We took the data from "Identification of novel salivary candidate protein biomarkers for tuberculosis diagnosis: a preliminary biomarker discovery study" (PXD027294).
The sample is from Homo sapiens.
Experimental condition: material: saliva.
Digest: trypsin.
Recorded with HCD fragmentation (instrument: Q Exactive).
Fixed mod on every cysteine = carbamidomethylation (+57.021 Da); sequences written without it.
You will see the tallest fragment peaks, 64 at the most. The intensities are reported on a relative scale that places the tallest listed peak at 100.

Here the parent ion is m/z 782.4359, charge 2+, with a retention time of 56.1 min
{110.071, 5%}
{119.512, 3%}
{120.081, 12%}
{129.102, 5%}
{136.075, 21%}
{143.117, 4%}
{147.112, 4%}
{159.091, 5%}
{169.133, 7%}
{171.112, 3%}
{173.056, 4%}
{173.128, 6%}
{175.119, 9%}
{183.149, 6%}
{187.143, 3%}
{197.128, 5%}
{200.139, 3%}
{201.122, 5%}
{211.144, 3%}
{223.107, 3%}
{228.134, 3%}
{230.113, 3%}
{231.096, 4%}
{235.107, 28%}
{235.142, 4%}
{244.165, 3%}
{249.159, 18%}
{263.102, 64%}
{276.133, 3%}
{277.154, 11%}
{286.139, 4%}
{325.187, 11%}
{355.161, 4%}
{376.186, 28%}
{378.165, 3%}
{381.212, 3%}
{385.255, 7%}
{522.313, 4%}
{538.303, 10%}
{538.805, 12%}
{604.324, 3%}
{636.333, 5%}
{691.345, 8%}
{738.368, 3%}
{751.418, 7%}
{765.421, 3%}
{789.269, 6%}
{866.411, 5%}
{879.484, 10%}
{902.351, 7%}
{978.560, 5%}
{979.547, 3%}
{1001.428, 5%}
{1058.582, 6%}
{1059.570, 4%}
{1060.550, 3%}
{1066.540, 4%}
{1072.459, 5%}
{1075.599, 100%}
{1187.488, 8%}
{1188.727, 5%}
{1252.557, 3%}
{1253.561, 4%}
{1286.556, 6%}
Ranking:
1. DFLIPVQTQHPIR (0.99)
PTMs: none | Molecular formula: C72H114N20O19 | Theoretical neutral mass: 1562.8569 Da | Intensity explained: 61% | Backbone bonds with an ion: 8 of 12 | Protein match: Glucose-6-phosphate isomerase (GPI, P06744) | Species: Homo sapiens | Precursor neutral mass: 1562.857 Da
Peak labels:
175.119: y1
385.255: y3
522.313: y4
751.418: y6
879.484: y7
1075.599: y9
538.303: y9++
263.102: b2
376.186: b3
1058.582: y9-NH3
235.107: a2
169.133: int. PV-CO
183.149: int. IP-CO
197.128: int. PV
200.139: int. VQ-CO
211.144: int. IP
228.134: int. VQ
230.113: int. QT
325.187: int. PVQ
110.071: imm(H)
120.081: imm(F)
538.805: y9++ M+1